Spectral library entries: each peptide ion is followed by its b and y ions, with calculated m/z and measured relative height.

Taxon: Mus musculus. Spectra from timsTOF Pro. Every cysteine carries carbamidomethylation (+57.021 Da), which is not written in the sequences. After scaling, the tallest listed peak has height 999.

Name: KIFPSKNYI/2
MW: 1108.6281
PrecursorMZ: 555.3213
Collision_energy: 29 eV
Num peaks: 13
295.165 691 y2
389.255 469 b3
409.208 464 y3
486.307 424 b4
537.303 187 y4
573.340 373 b5
624.335 298 y5
701.434 288 b6
721.388 641 y6
815.477 262 b7
868.456 999 y7
978.541 96 b8
981.540 252 y8

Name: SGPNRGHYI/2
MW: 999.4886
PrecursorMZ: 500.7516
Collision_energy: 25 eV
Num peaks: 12
295.165 653 y2
356.156 129 b4
432.224 532 y3
489.246 342 y4
512.258 334 b5
569.279 205 b6
645.347 220 y5
706.338 999 b7
759.390 399 y6
856.442 175 y7
869.401 160 b8
913.464 254 y8

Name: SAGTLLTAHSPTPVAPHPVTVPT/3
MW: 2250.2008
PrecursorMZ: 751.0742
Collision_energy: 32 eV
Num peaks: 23
317.146 695 b4
518.775 546 b11++
543.314 562 b6
557.816 780 y11++
569.299 500 b12++
608.340 585 y12++
644.361 226 b7
700.383 375 y14++
750.414 765 y7
751.404 765 b16++
804.431 281 y16++
819.934 687 b17++
847.467 343 y8
852.457 164 b9
854.954 523 y17++
911.497 500 y18++
918.504 148 y9
939.489 281 b10
968.039 195 y19++
968.518 445 b20++
1018.052 835 b21++
1018.562 999 y20++
1047.073 195 y21++

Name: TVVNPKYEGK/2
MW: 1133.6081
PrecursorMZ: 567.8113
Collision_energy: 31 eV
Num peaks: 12
300.192 207 b3
333.177 191 y3
414.235 220 b4
496.240 335 y4
511.287 102 b5
624.335 214 y5
721.388 999 y6
802.446 175 b7
835.431 709 y7
931.488 150 b8
934.499 520 y8
988.510 105 b9

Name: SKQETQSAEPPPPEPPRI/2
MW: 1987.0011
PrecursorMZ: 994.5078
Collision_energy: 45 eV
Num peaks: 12
385.256 509 y3
473.235 999 b4
482.309 696 y4
574.283 235 b5
611.351 274 y5
702.342 421 b6
708.404 392 y6
805.457 460 y7
860.411 598 b8
902.509 500 y8
989.453 323 b9
999.562 392 y9

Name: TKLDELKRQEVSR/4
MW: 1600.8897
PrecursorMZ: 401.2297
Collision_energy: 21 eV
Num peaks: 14
343.234 181 b3
361.219 306 y3
387.714 487 y6++
451.762 500 y7++
458.261 580 b4
490.262 125 y4
508.304 370 y8++
556.825 230 b9++
572.825 342 y9++
587.304 318 b5
618.321 459 y5
630.339 999 y10++
686.881 435 y11++
774.422 282 y6

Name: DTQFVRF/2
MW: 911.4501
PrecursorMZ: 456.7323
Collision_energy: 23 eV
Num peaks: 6
322.187 647 y2
421.256 888 y3
492.209 888 b4
568.324 999 y4
696.383 897 y5
797.430 601 y6

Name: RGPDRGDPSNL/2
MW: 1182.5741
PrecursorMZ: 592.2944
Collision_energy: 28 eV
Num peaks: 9
426.210 565 b4
430.230 999 y4
582.311 339 b5
602.278 582 y6
754.359 825 b7
758.379 851 y7
851.412 625 b8
873.406 374 y8
1027.480 243 y10

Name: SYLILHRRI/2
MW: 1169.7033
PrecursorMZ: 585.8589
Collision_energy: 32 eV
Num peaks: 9
364.187 598 b3
477.271 651 b4
581.363 138 y4
590.355 638 b5
694.447 999 y5
727.414 315 b6
807.531 394 y6
883.515 59 b7
920.615 473 y7

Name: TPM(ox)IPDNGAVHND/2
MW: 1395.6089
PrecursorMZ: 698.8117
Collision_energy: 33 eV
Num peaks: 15
346.143 496 b3
385.147 316 y3
459.227 323 b4
484.215 385 y4
555.252 323 y5
556.280 136 b5
612.274 677 y6
671.307 292 b6
726.317 292 y7
841.344 372 y8
842.371 56 b8
913.408 223 b9
938.396 999 y9
1012.477 335 b10
1051.480 124 y10